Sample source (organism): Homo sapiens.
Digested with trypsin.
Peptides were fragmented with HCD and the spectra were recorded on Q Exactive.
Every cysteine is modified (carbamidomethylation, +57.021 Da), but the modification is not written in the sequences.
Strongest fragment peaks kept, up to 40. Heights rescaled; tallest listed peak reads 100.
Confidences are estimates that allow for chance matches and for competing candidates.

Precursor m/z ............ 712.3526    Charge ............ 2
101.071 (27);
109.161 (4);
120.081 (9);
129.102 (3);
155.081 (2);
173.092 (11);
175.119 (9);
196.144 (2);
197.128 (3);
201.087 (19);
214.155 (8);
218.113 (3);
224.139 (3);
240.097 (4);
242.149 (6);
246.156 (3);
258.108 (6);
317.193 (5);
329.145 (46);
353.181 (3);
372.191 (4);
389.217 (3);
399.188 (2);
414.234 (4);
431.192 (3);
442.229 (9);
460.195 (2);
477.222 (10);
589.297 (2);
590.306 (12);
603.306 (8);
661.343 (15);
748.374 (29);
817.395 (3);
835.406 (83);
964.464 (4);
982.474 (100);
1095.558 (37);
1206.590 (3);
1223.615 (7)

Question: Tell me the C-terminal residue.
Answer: The residue is arginine (R).

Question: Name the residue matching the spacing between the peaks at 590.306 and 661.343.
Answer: The peaks are 71.037 apart, matching alanine (A) with residue mass 71.037.

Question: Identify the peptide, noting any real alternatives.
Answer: AEQLFSSALCAAR (confident)

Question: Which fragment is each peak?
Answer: 175.119 y1 | 246.156 y2 | 317.193 y3 | 477.222 y4 | 590.306 y5 | 661.343 y6 | 748.374 y7 | 835.406 y8 | 982.474 y9 | 1095.558 y10 | 1223.615 y11 | 201.087 b2 | 329.145 b3 | 442.229 b4 | 589.297 b5 | 460.195 y4-NH3 | 817.395 y8-H2O | 964.464 y9-H2O | 1206.590 y11-NH3 | 603.306 y11-H2O²⁺ | 173.092 a2 | 414.234 a4 | 214.155 QL-CO internal | 240.097 EQ-H2O internal | 242.149 QL internal | 258.108 EQ internal | 389.217 QLF internal | 101.071 imm. Q | 120.081 imm. F

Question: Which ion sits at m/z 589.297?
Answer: Peak m/z 589.297 -> b5: the first 5 residues (AEQLF), charge 1+.

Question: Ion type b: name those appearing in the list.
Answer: b2, b3, b4 and b5.

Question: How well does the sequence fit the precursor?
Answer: Theoretical m/z = 712.3536, thus error = -1.3 ppm.

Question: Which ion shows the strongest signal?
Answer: m/z 982.474 is identified as y9, representing the last 9 residues (FSSALCAAR), charge 1+.